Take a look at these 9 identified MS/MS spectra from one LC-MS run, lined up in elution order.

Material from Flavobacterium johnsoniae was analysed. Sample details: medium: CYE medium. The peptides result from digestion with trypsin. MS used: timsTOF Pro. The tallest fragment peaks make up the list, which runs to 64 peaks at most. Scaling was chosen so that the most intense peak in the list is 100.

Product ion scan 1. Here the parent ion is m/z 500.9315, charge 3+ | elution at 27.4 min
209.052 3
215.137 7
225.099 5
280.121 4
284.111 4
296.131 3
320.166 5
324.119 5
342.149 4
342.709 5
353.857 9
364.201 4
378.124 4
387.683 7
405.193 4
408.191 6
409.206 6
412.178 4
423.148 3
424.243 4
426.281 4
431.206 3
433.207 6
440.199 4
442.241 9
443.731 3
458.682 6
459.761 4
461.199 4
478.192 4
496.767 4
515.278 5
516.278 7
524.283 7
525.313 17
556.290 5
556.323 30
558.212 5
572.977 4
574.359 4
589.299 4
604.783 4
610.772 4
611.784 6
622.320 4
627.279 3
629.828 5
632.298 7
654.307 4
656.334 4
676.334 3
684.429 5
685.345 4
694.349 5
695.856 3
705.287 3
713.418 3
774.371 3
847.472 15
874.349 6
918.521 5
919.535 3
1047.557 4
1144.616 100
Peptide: IENPEAYKPNAVR (99%)
Annotation:
556.323  y5
684.429  y6 +K
342.709  y6^2+
847.472  y7 +Y
424.243  y7^2+
918.521  y8 +A
459.761  y8^2+
1047.557  y9 +E
524.283  y9^2+
1144.616  y10 +P
629.828  y11^2+ +N
694.349  y12^2+ +E
654.307  b6
442.241  y4-17
515.278  y9-18^2+
685.345  y12-18^2+
215.137  a2
589.299  int(PEAYK)

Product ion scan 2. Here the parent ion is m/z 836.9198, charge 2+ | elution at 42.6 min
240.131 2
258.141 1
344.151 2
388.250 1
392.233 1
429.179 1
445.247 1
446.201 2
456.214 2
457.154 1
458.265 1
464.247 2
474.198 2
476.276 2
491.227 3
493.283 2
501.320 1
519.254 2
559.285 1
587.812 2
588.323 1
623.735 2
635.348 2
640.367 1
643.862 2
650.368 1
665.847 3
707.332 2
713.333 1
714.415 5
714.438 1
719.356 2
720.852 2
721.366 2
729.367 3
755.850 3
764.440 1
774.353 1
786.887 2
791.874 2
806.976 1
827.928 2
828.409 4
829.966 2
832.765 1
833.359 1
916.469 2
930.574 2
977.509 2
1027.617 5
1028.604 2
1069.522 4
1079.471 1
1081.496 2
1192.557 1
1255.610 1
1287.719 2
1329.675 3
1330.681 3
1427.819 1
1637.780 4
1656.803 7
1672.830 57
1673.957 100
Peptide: TNQFLNNDHLTVEK (90%)
Annotation:
476.276  y4
1069.522  y9
1329.675  y11 +FL
729.367  y12^2+ +Q
344.151  b3 +TNQ
491.227  b4 +F
258.141  y2-18
458.265  y4-18
720.852  y12-17^2+
474.198  b4-17
827.928  precursor-18^2+
828.409  precursor-17^2+
1672.830  precursor
1330.681  y11 M+1
Likely co-fragmented peptide: VFTGNKPTNTILIQK [z=2] - y3 388.250, b5 519.254, y9 1027.617, y13 1427.819

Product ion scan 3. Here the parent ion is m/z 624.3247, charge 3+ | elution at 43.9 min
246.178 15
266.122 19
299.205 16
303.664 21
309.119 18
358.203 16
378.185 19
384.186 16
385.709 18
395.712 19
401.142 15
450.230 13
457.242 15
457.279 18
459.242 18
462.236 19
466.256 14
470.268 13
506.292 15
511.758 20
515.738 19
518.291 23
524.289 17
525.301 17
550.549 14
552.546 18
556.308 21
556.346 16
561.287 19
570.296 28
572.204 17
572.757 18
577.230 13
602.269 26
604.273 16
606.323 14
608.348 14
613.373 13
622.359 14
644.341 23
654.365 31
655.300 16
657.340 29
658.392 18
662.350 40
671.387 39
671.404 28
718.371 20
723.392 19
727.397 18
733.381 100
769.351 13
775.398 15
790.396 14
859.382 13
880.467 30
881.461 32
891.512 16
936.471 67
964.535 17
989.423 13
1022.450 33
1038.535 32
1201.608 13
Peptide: AGKISVNYTGFAGTSQAAK (90%)
Annotation:
662.350  y7
733.381  y8 +A
880.467  y9 +F
1038.535  y11 +TG
1201.608  y12 +Y
457.279  b5
556.346  b6 +V
644.341  y7-18
459.242  b9-17^2+
561.287  b11-17^2+

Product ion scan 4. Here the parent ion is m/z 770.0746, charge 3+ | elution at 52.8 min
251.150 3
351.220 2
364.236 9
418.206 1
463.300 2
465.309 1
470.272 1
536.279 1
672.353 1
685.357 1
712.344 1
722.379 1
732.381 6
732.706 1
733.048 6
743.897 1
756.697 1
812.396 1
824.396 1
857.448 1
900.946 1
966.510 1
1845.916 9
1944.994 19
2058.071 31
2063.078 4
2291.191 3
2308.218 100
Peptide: IHLVSIC(+57.02)TPNSFKPTHVTEK (90%)
Annotation:
470.272  y8^2+
1845.916  y16
1944.994  y17 +V
2058.071  y18 +L
732.381  y19^3+ +H
251.150  b2 +IH
364.236  b3 +L
463.300  b4 +V
685.357  b12^2+
966.510  b17^2+
2308.218  precursor

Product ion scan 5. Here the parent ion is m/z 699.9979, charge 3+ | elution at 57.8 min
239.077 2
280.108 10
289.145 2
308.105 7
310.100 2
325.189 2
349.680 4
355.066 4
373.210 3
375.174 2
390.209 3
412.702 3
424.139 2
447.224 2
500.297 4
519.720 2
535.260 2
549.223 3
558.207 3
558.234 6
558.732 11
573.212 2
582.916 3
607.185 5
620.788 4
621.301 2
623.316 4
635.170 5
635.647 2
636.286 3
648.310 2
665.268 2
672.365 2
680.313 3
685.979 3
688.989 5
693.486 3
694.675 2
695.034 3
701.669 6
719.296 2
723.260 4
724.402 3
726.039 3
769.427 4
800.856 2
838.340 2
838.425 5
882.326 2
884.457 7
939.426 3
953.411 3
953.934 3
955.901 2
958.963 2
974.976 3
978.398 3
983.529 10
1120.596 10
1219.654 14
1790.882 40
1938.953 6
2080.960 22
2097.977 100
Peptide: C(+57.02)FDNDNIVHVDGNVNPIR (90%)
Annotation:
769.427  y7
884.457  y8 +D
983.529  y9 +V
1120.596  y10 +H
1219.654  y11 +V
838.425  y15^2+
1790.882  y16 +D
308.105  b2 +C(+57.02)F
978.398  b8
558.234  b9^2+ +H
665.268  b11^2+ +VD
635.170  b5-17
549.223  b9-18^2+
953.934  b17-17^2+
280.108  a2
2097.977  precursor
325.189  int(NPI)

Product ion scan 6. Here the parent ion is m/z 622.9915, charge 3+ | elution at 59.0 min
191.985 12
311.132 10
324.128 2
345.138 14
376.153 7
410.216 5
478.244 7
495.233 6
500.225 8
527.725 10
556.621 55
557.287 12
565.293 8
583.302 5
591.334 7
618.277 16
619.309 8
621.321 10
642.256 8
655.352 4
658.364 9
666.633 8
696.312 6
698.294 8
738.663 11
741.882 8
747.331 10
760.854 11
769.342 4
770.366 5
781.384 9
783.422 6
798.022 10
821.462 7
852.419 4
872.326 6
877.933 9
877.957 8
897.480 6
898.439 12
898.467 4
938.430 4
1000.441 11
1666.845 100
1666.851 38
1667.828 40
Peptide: ISPSDLGIWKDEHIEK (90%)
Annotation:
655.352  y5
770.366  y6 +D
898.467  y7 +K
741.882  y12^2+
1666.845  y14 +PS
783.422  b8
619.309  y10-17^2+
852.419  b15-17^2+

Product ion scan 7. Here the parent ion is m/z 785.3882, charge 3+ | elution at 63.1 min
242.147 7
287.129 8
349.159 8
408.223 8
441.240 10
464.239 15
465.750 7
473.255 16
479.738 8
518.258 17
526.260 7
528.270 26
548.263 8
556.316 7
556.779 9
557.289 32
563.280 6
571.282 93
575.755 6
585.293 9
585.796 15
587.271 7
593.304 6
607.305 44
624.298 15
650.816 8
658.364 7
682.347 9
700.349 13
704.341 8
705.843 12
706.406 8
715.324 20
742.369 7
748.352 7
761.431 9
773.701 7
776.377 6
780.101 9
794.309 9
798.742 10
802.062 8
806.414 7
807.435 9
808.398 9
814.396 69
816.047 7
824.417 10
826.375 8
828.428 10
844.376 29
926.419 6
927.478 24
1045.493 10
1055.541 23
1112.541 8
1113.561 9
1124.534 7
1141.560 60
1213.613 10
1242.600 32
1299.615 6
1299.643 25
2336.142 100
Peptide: NIKDDEVLQGTPSLGYTDFNK (90%)
Annotation:
408.223  y3 +FNK
624.298  y5 +TD
844.376  y7 +GY
1141.560  y10 +PSL
571.282  y10^2+
1242.600  y11 +T
1299.615  y12 +G
715.324  b6
814.396  b7 +V
927.478  b8 +L
464.239  b8^2+
1055.541  b9 +Q
528.270  b9^2+
1112.541  b10 +G
556.779  b10^2+
1213.613  b11 +T
607.305  b11^2+
826.375  y7-18
1124.534  y10-17
705.843  y13-17^2+
349.159  b6-18^2+
548.263  b10-17^2+
518.258  int(PSLGY)

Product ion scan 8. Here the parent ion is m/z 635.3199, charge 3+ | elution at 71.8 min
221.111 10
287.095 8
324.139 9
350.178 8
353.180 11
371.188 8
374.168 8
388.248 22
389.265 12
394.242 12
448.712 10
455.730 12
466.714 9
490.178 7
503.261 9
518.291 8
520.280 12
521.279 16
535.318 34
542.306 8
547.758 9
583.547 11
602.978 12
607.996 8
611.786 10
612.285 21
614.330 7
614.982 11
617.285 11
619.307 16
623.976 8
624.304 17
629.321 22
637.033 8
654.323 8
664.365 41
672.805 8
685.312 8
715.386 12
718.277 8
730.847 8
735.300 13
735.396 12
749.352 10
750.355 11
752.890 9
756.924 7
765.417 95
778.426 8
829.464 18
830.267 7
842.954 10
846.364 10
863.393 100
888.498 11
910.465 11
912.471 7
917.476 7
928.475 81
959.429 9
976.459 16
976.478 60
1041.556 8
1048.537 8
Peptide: KYDLNDNIYTEFLQK (99%)
Annotation:
388.248  y3 +LQK
535.318  y4 +F
664.365  y5 +E
765.417  y6 +T
928.475  y7 +Y
1041.556  y8 +I
521.279  y8^2+
520.280  b4
749.352  b6 +ND
863.393  b7 +N
976.478  b8 +I
685.312  b11^2+ +YTE
518.291  y4-17
910.465  y7-18
455.730  y7-18^2+
617.285  b5-17
846.364  b7-17
959.429  b8-17
611.786  b10-18^2+
612.285  b10-17^2+
629.321  precursor-18^3+

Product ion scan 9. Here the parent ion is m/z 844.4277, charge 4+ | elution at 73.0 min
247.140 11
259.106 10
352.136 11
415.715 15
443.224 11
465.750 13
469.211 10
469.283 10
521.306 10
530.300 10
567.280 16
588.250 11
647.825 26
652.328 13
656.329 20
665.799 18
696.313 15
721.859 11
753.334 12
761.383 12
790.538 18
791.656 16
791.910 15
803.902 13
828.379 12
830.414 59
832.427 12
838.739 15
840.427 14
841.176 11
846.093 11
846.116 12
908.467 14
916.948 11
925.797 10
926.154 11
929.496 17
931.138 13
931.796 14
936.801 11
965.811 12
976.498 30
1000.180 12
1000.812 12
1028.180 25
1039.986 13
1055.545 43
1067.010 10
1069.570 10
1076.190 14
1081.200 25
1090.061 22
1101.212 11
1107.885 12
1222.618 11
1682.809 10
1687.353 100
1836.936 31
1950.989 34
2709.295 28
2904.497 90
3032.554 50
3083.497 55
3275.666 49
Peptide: VNEQIENKIENLNFFEKENLVNSMHTIK (90%)
Annotation:
830.414  y7
415.715  y7^2+
929.496  y8 +V
1836.936  y15
1950.989  y16 +N
931.138  y23^3+
2904.497  y24 +I
3032.554  y25 +Q
3275.666  y27 +NE
656.329  b11^2+
916.948  b15^2+
567.280  b5-17
696.313  b6-17
647.825  b11-17^2+
761.383  b13-17^2+
908.467  b15-17^2+